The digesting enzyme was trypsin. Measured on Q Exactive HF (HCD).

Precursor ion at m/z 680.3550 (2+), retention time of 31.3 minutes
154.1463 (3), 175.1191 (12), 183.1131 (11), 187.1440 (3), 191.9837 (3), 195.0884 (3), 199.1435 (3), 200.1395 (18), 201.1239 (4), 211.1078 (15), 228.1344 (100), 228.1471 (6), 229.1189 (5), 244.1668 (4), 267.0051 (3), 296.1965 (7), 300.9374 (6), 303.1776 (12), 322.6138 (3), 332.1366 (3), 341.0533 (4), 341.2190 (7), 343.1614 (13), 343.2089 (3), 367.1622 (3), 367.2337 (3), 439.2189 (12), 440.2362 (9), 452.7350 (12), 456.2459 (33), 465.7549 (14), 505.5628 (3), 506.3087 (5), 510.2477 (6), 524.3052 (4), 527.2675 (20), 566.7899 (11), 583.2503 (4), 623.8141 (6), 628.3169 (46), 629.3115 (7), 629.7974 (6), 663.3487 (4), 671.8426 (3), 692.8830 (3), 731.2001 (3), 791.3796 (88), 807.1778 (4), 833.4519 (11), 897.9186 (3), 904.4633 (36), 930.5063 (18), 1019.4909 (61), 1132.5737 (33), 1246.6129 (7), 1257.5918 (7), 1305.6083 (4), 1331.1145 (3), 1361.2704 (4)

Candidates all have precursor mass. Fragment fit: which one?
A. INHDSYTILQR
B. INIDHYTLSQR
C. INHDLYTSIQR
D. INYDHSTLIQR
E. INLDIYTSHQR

Result: E, INLDIYTSHQR. b and y ions matched to peaks: 7 for A, 13 for B, 7 for C, 7 for D and 17 for E.

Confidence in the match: 99%
Interpreted peaks: 175.1191 is y1 | 200.1395 is a2 | 201.1239 is LD-CO internal | 211.1078 is b2-NH3 | 228.1344 is b2 | 229.1189 is LD internal | 303.1776 is y2 | 341.2190 is b3 | 343.1614 is NLD internal | 439.2189 is b4-NH3 | 440.2362 is y3 | 452.7350 is y7++ | 456.2459 is b4 | 510.2477 is y8++ | 527.2675 is y4 | 566.7899 is y9++ | 623.8141 is y10++ | 628.3169 is y5 | 671.8426 is precursor-NH3++ | 791.3796 is y6 | 904.4633 is y7 | 1019.4909 is y8 | 1132.5737 is y9 | 1246.6129 is y10